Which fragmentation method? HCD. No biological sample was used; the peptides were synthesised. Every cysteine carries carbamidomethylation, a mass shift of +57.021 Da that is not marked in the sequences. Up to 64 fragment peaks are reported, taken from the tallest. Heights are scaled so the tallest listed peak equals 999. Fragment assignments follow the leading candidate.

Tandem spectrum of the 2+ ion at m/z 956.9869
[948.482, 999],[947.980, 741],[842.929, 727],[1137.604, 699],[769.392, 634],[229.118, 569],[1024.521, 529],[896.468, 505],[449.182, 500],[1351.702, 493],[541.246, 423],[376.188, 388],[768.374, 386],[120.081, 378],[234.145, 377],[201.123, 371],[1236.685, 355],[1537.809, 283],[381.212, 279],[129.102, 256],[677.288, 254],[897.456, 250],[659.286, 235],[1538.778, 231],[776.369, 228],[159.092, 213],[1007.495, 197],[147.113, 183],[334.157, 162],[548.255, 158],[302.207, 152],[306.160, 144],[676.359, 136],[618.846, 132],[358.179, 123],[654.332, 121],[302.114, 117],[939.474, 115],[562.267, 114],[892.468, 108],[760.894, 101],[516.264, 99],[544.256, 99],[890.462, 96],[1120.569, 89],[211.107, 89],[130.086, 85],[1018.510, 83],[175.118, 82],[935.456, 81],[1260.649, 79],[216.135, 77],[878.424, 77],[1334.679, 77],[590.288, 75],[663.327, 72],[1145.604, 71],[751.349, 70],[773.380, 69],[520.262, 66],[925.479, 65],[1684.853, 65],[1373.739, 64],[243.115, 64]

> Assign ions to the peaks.
147.113 → y1 +K
234.145 → y2 +S
381.212 → y3 +F
541.246 → y4 +C
654.332 → y5 +L
768.374 → y6 +N
896.468 → y7 +K
1024.521 → y8 +Q
1137.604 → y9 +L
1236.685 → y10 +V
618.846 → y10++
1351.702 → y11 +D
676.359 → y11++
1537.809 → y12 +W
769.392 → y12++
1684.853 → y13 +F
842.929 → y13++
892.468 → y14++ +V
229.118 → b2 +EV
376.188 → b3 +F
562.267 → b4 +W
677.288 → b5 +D
776.369 → b6 +V
1145.604 → b9 +LQK
129.102 → y1-H2O
130.086 → y1-NH3
216.135 → y2-H2O
751.349 → y6-NH3
1007.495 → y8-NH3
1120.569 → y9-NH3
1334.679 → y11-NH3
760.894 → y12-NH3++
211.107 → b2-H2O
358.179 → b3-H2O
544.256 → b4-H2O
659.286 → b5-H2O
201.123 → a2
947.980 → parent-H2O++
948.482 → parent-NH3++
302.114 → int(WD)
306.160 → int(FW-CO)
334.157 → int(FW)
449.182 → int(FWD)
516.264 → int(KNLC)
548.255 → int(VFWD)
120.081 → imm(F)
159.092 → imm(W)

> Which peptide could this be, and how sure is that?
EVFWDVLQKNLCFSK
ID confidence: 99%

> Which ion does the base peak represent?
Assignment for m/z 948.482: parent-NH3++, i.e. the whole peptide after loss of ammonia.

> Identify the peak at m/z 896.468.
Peak at m/z 896.468, assigned y7: the last 7 residues (KNLCFSK), charge 1+.

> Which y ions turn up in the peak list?
y1, y2, y3, y4, y5, y6, y7, y8, y9, y10, y11, y12, y13 and y14.

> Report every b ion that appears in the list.
b2, b3, b4, b5, b6 and b9.